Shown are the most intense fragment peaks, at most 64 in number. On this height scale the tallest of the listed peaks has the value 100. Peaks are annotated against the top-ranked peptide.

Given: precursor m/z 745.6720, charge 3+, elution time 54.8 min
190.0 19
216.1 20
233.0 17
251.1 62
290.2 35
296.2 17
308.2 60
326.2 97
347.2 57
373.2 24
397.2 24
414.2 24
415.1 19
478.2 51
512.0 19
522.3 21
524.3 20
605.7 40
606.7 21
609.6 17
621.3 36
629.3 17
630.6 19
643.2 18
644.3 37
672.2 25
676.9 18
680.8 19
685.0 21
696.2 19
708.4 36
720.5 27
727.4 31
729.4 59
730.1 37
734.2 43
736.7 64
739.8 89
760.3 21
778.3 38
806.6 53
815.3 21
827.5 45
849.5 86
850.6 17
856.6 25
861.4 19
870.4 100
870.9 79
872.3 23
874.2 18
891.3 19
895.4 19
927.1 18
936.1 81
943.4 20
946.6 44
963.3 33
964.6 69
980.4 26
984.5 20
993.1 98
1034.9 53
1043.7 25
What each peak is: y2 +TM at 251.1; y3 +G at 308.2; y8 at 778.3; b3 +TSH at 326.2; b5 +PV at 522.3; b6 +V at 621.3; b8 +ID at 849.5; b9 +M at 980.4; b12^2+ +PEH at 672.2; b13^2+ +N at 729.4; b15^2+ +PG at 806.6; b16^2+ +Q at 870.4; b17^2+ +M at 936.1; b18^2+ +G at 964.6; b19^2+ +G at 993.1; b20^2+ +T at 1043.7; b20^3+ at 696.2; y2-H2O at 233.0; y8-H2O at 760.3; b13-H2O^2+ at 720.5; b16-H2O^2+ at 861.4; b17-H2O^2+ at 927.1; precursor-H2O^3+ at 739.8; b8 isotope at 850.6
Top candidate: TSHPVVIDMPEHNPGQMGGTM
Confidence: 0.99
Theoretical neutral mass: 2233.9918 Da | Error: +1.0 ppm | Matched intensity: 50% | Bonds covered: 13 of 20 | Neutral mass: 2233.994 Da | Specificity: one end was not made by the enzyme

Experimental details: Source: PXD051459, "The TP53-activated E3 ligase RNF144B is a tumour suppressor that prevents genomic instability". The sample is from Mus musculus. Conditions of this sample: material: oncogene-expressing (E1A, HRas G12V) mouse embryonic fibroblasts; genotype: Rnf144b knockdown (shRNA); medium: DMEM with 10% FBS. Protein digestion was performed with trypsin. The spectra come from Orbitrap Eclipse, and fragmentation was by HCD. Fragment m/z values are accurate only to about 0.5.